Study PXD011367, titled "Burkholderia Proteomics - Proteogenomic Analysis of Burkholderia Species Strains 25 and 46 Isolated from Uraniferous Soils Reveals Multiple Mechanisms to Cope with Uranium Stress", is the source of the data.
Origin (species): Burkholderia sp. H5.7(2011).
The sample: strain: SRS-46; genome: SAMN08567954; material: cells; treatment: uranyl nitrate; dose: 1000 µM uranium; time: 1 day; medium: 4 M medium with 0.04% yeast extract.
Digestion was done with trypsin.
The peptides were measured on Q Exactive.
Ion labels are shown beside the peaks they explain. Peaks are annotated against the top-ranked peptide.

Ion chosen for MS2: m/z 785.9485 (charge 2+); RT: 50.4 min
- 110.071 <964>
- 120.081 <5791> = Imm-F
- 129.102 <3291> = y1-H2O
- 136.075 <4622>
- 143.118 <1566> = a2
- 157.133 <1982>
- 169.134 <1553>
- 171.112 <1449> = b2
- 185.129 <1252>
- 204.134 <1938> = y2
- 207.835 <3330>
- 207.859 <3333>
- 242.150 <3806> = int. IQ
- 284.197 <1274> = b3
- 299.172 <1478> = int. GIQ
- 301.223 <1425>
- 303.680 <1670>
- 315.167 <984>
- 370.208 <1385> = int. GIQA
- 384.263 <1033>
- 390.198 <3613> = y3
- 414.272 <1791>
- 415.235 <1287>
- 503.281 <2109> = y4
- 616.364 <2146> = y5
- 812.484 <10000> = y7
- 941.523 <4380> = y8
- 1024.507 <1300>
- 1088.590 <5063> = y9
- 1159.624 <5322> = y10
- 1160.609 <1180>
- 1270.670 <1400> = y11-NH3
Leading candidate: LGIQAFEPVLIE[Carbamidomethyl]GK (confidence 75%)
Neutral mass: 1569.882 Da